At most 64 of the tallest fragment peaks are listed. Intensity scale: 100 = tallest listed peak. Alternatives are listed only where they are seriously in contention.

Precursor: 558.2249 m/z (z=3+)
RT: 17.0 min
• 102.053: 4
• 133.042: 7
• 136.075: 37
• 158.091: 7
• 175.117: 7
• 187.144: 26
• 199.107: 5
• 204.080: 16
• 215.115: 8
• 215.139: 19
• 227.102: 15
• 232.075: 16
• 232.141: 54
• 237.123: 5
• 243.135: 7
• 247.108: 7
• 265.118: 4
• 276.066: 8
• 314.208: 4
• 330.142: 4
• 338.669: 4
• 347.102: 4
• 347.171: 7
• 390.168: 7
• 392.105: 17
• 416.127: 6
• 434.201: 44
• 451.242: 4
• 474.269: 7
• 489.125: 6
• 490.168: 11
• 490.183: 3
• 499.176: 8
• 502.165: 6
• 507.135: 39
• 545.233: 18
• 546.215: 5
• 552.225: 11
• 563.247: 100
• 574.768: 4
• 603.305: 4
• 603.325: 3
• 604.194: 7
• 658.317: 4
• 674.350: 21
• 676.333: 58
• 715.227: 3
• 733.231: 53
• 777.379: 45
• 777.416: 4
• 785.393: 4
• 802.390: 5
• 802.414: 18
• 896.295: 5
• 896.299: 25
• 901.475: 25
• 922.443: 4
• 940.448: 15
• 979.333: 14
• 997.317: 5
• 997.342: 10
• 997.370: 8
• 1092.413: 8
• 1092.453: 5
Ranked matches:
#1 C(cam)AC(cam)DPEYTLESDGR: 0.99
Chemical formula: C66H101N19O28S2; Precursor error: +1.4 ppm; Share of listed intensity explained: 81%; Backbone bonds with an ion: 12 of 13; Observed mass: 1671.653 Da; Order taken from the database: C1-A2
Assignments:
mz,ion
563.247,y5
676.333,y6
232.141,y2
733.231,b6
777.379,y7
434.201,y4
507.135,b4
136.075,Imm-Y
187.144,int TL-CO
215.139,int TL
545.233,y5-H2O
392.105,b3
232.075,b2
204.080,a2
940.448,y8
227.102,int PE
979.333,b8-H2O
552.225,p-H2O 3+
997.342,b8
1092.413,b9-H2O
215.115,y2-NH3
276.066,int C(cam)D
175.117,y1
133.042,a1
604.194,b5
247.108,int YT-H2O
347.171,y3
390.168,int PEY
243.135,int LE
158.091,y1-NH3
502.165,int C(cam)DPE
489.125,b4-H2O
896.295,b7
199.107,int PE-CO
237.123,int YT-CO
546.215,y5-NH3
922.443,y8-H2O
347.102,int AC(cam)D
574.768,y10-H2O 2+
265.118,int YT
330.142,y3-NH3
338.669,y6 2+
658.317,y6-H2O
715.227,b6-H2O

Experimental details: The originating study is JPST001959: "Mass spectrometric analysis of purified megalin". Sample species: Rattus rattus. The sample: extract: purified megalin with co-purified proteins. The digest was prepared with trypsin. Acquisition was done on TripleTOF 5600.